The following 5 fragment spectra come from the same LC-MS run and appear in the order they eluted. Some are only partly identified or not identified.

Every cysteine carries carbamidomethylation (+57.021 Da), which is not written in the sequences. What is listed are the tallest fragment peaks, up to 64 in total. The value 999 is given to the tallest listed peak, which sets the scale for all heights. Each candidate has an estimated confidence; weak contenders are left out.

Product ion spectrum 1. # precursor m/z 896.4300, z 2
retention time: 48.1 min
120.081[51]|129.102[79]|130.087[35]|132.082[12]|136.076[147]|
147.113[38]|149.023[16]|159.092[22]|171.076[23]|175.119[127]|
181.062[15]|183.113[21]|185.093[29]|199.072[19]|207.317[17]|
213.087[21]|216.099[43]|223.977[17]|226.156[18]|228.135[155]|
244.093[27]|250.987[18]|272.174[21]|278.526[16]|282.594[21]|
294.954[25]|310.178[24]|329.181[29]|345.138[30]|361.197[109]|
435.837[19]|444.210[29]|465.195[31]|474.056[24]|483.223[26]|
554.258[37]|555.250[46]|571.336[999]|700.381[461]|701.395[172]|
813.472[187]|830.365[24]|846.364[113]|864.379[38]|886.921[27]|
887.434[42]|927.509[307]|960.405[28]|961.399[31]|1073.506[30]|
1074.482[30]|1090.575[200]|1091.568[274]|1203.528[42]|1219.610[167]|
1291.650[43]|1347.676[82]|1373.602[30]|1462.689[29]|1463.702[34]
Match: INTDGAEYNIEPLWR isolated at M+1 (confidence 0.90)
Modified residues: none | Order taken from the database: I1-N2, G5-A6, P12-L13
Assignments: 175.119: y1 +R | 361.197: y2 +W | 571.336: y4 +PL | 700.381: y5 +E | 813.472: y6 +I | 927.509: y7 +N | 1090.575: y8 +Y | 1219.610: y9 +E | 1347.676: y11 +GA | 1462.689: y12 +D | 228.135: b2 +IN | 329.181: b3 +T | 444.210: b4 +D | 864.379: b8 | 483.223: b5-H2O | 554.258: b6-H2O | 555.250: b6-NH3 | 846.364: b8-H2O | 960.405: b9-H2O | 961.399: b9-NH3 | 1073.506: b10-H2O | 1074.482: b10-NH3 | 1203.528: b11-NH3 | 886.921: parent-H2O²⁺ | 887.434: parent-NH3²⁺ | 216.099: int. NT | 244.093: int. DGA | 345.138: int. TDGA | 136.076: immonium Y | 159.092: immonium W | 1091.568: y8 13C | 1463.702: y12 13C

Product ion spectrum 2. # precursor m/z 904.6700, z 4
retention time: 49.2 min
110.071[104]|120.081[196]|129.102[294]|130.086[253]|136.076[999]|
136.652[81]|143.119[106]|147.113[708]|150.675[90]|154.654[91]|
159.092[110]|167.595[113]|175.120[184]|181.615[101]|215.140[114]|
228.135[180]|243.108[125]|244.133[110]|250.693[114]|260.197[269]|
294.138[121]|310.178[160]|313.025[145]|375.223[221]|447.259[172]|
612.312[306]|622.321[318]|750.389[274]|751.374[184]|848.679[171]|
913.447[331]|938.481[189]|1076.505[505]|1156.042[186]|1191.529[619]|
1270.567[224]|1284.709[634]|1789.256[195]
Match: AVAAAHTFFVGNPEHMEMQQNLDYYQTMSGVK isolated at M+1 (confidence 0.30); AVAAAHTFFVGN[Deamidated]PEHMEMQQNLDYYQTMSGVK (confidence 0.10); AVAAAHTFFVGNPEHMEMQQN[Deamidated]LDYYQTMSGVK (confidence 0.05); AVAAAHTFFVGNPEHMEMQ[Deamidated]QNLDYYQTMSGVK (confidence 0.05)
Assignments (top candidate): 147.113: y1 +K | 750.389: y7 | 913.447: y8 +Y | 1076.505: y9 +Y | 1191.529: y10 +D | 622.321: b7 | 1156.042: b21²⁺ | 129.102: y1-H2O | 130.086: y1-NH3 | 751.374: b8-H2O | 143.119: a2 | 228.135: int. NL | 243.108: int. QN | 110.071: immonium H | 120.081: immonium F | 136.076: immonium Y

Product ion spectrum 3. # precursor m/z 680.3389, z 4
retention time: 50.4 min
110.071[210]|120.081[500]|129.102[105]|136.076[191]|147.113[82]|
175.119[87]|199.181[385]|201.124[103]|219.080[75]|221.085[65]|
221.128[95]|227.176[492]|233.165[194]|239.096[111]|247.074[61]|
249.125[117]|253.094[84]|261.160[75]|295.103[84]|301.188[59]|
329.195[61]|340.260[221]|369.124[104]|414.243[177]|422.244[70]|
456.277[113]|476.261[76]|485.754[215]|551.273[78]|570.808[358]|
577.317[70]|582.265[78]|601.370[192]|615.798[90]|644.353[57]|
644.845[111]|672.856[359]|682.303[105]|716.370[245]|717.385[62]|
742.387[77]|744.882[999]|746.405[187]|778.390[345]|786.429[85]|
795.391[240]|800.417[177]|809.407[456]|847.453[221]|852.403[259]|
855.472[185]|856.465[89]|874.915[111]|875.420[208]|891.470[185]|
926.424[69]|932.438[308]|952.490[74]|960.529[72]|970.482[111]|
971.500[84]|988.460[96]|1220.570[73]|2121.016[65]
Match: HDKLTFIDMEGSGFGGDLEALRGPR (confidence 0.99)
Modified residues: none | Order taken from the database: H1-D2, K3-F6, G15-D17, L18-R22, G23-P24
Assignments: 175.119: y1 +R | 329.195: y3 +GP | 456.277: y8²⁺ | 570.808: y11²⁺ +GGD | 644.353: y12²⁺ +F | 672.856: y13²⁺ +G | 716.370: y14²⁺ +S | 744.882: y15²⁺ +G | 809.407: y16²⁺ +E | 874.915: y17²⁺ +M | 932.438: y18²⁺ +D | 253.094: b2 +HD | 742.387: b6 | 855.472: b7 +I | 970.482: b8 +D | 485.754: b8²⁺ | 551.273: b9²⁺ +M | 615.798: b10²⁺ +E | 476.261: b4-H2O | 577.317: b5-H2O | 952.490: b8-H2O | 219.080: int. DM-CO | 221.128: int. TF-CO | 233.165: int. FI-CO | 247.074: int. DM | 249.125: int. TF | 261.160: int. FI | 110.071: immonium H | 120.081: immonium F | 875.420: y17²⁺ 13C

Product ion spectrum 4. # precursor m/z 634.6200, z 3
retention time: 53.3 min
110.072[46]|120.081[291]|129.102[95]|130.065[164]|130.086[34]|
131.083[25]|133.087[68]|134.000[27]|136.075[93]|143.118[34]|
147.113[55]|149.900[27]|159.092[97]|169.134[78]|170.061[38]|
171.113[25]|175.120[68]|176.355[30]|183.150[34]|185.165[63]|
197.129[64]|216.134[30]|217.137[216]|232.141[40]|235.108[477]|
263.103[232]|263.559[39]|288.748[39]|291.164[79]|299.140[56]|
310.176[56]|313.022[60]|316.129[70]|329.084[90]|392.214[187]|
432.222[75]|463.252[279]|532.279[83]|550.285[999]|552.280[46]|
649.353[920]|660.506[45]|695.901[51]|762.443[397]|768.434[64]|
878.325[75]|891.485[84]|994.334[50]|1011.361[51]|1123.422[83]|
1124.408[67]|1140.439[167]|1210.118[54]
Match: DFFDNGEWEIVSATGSK (confidence 0.90)
Modified residues: none | Order taken from the database: D1-F2, F3-W8, G15-S16
Assignments: 147.113: y1 +K | 291.164: y3 +GS | 392.214: y4 +T | 463.252: y5 +A | 550.285: y6 +S | 649.353: y7 +V | 762.443: y8 +I | 891.485: y9 +E | 263.103: b2 +DF | 1140.439: b9 | 129.102: y1-H2O | 130.086: y1-NH3 | 216.134: y2-H2O | 532.279: y6-H2O | 1123.422: b9-NH3 | 235.108: a2 | 316.129: int. EW | 120.081: immonium F | 159.092: immonium W

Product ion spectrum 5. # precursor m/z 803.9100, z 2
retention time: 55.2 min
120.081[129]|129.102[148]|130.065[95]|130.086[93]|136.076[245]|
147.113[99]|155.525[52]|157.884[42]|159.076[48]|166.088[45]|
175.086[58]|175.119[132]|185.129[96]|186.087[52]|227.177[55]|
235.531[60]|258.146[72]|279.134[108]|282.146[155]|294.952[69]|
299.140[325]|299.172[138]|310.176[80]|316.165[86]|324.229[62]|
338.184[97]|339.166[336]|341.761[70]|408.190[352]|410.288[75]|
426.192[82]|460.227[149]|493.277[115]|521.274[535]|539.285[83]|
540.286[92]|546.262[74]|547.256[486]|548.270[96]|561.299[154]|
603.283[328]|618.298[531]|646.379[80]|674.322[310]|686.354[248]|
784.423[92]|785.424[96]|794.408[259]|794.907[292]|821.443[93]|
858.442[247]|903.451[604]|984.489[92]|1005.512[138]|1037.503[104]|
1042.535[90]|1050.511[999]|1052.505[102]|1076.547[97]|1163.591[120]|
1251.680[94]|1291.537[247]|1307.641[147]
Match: QGLGSIFVWASGNGGR isolated at M+1 (confidence 0.90)
Modified residues: none | Order taken from the database: Q1-G2, G4-S5, V8-W9, G12-G15
Assignments: 175.119: y1 +R | 460.227: y5 | 547.256: y6 +S | 618.298: y7 +A | 903.451: y9 +VW | 1050.511: y10 +F | 1163.591: y11 +I | 1307.641: y13 +GS | 186.087: b2 +QG | 299.172: b3 +L | 282.146: b3-NH3 | 338.184: b4-H2O | 339.166: b4-NH3 | 426.192: b5-NH3 | 539.285: b6-NH3 | 686.354: b7-NH3 | 784.423: b8-H2O | 785.424: b8-NH3 | 1042.535: b10-NH3 | 794.408: parent-H2O²⁺ | 794.907: parent-NH3²⁺ | 159.076: int. AS | 258.146: int. LGS | 120.081: immonium F | 540.286: b6-NH3 13C

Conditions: This one is from Homo sapiens. The proteins had been digested by trypsin. Acquired with HCD fragmentation.